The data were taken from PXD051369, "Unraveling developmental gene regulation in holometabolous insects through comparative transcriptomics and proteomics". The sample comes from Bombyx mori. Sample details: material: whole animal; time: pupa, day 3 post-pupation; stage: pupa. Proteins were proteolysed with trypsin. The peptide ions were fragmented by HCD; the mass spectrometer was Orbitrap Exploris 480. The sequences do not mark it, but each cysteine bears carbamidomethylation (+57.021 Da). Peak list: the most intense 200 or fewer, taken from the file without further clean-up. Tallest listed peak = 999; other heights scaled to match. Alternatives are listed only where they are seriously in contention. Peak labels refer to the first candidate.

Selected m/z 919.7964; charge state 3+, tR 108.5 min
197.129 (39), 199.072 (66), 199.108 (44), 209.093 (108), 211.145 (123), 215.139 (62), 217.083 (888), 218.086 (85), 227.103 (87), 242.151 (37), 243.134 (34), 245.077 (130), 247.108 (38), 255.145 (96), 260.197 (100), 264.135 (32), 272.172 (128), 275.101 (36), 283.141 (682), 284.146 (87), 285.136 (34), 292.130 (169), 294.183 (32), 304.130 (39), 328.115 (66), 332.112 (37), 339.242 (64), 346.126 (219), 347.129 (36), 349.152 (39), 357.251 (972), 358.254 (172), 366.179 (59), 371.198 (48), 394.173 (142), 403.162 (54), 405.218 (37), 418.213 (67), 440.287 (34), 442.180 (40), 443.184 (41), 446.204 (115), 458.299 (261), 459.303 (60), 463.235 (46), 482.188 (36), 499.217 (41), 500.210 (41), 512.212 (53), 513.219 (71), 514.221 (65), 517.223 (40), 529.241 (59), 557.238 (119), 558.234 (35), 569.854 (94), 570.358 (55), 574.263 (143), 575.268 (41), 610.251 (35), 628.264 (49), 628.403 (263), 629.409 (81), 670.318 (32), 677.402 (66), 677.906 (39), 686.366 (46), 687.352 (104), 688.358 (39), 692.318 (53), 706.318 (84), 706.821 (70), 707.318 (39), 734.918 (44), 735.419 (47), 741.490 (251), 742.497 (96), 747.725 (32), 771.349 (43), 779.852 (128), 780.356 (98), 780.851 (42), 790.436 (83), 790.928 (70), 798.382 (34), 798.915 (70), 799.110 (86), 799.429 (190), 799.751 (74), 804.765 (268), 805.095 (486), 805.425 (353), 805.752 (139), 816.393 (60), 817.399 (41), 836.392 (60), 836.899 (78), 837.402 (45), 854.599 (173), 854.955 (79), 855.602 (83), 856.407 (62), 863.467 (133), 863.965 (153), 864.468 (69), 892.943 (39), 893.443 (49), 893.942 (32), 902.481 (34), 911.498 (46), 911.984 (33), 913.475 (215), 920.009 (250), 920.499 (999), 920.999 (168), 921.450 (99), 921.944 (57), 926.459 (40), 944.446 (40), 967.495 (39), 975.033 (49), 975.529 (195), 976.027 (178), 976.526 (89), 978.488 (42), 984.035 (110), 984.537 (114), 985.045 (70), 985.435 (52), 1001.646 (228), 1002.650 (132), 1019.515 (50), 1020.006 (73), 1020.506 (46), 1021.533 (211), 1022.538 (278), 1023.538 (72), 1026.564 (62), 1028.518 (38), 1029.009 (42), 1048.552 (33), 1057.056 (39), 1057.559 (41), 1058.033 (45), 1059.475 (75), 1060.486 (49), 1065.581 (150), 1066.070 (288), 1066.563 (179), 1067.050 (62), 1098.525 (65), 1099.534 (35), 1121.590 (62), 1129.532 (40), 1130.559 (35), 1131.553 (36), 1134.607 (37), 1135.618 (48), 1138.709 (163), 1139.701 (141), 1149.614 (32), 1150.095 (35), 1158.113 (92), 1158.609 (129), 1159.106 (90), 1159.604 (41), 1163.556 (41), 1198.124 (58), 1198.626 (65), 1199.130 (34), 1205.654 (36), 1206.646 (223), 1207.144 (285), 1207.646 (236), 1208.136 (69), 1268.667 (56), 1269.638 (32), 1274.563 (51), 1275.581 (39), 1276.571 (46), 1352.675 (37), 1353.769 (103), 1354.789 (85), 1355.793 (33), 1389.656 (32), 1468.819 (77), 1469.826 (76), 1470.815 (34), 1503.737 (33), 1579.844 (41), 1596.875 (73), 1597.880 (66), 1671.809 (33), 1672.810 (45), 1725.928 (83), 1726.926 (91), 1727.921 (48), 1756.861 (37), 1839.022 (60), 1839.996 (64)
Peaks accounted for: 260.197 is y2 +LK | 357.251 is y3 +P | 458.299 is y4 +T | 628.403 is y6 +GL | 741.490 is y7 +L | 1001.646 is y9 +FI | 1138.709 is y10 +H | 569.854 is y10^2+ | 677.402 is y12^2+ +SQ | 1468.819 is y13 +D | 734.918 is y13^2+ | 1596.875 is y14 +Q | 1725.928 is y15 +E | 863.467 is y15^2+ | 1839.022 is y16 +L | 984.035 is y17^2+ +Q | 1065.581 is y18^2+ +Y | 1158.113 is y20^2+ +GQ | 1206.646 is y21^2+ +P | 804.765 is y21^3+ | 217.083 is b2 +TD | 346.126 is b3 +E | 443.184 is b4 +P | 500.210 is b5 +G | 628.264 is b6 +Q | 339.242 is y3-H2O | 440.287 is y4-H2O | 1579.844 is y14-NH3 | 790.436 is y14-NH3^2+ | 854.955 is y15-NH3^2+ | 911.498 is y16-NH3^2+ | 975.033 is y17-H2O^2+ | 975.529 is y17-NH3^2+ | 1057.056 is y18-NH3^2+ | 1149.614 is y20-NH3^2+ | 1198.124 is y21-NH3^2+ | 199.072 is b2-H2O | 328.115 is b3-H2O | 482.188 is b5-H2O | 610.251 is b6-H2O | 197.129 is internal LT-H2O | 199.108 is internal TP | 209.093 is internal EP-H2O | 211.145 is internal PL | 215.139 is internal LT | 227.103 is internal EP | 242.151 is internal QL | 243.134 is internal LE | 245.077 is internal DE | 264.135 is internal QY-CO | 283.141 is internal PGQ | 285.136 is internal HF | 292.130 is internal QY | 349.152 is internal GQY | 405.218 is internal YQL | 446.204 is internal PGQY | 574.263 is internal PGQYQ | 687.352 is internal PGQYQL | 218.086 is b2 isotope | 284.146 is internal PGQ isotope | 347.129 is b3 isotope | 358.254 is y3 isotope | 459.303 is y4 isotope | 570.358 is y10^2+ isotope | 575.268 is internal PGQYQ isotope | 629.409 is y6 isotope | 677.906 is y12^2+ isotope | 688.358 is internal PGQYQL isotope | 735.419 is y13^2+ isotope | 742.497 is y7 isotope | 805.095 is y21^3+ isotope | 805.425 is y21^3+ 2nd isotope | 863.965 is y15^2+ isotope | 864.468 is y15^2+ 2nd isotope | 976.027 is y17-NH3^2+ isotope | 976.526 is y17-NH3^2+ 2nd isotope | 984.537 is y17^2+ isotope | 985.045 is y17^2+ 2nd isotope | 1002.650 is y9 isotope | 1057.559 is y18-NH3^2+ isotope | 1158.609 is y20^2+ isotope | 1159.106 is y20^2+ 2nd isotope | 1159.604 is y20^2+ 3rd isotope | 1198.626 is y21-NH3^2+ isotope | 1199.130 is y21-NH3^2+ 2nd isotope | 1207.144 is y21^2+ isotope | 1207.646 is y21^2+ 2nd isotope | 1469.826 is y13 isotope | 1597.880 is y14 isotope | 1726.926 is y15 isotope | 1727.921 is y15 2nd isotope
Potential peptides: {"TDEPGQYQLEQDSQHFILGLTPLK": "99%"}
Modifications: none | Precursor mass error: +0.6 ppm | Cleavages seen: 18 of 23 | From protein: Lipocalin/cytosolic fatty-acid binding domain-containing protein (A0A8R2AL08) | Precursor neutral mass: 2756.367 Da | Stretches of unproven order: T1-D2, S13-Q14, F16-I17, G19-L20, L23-K24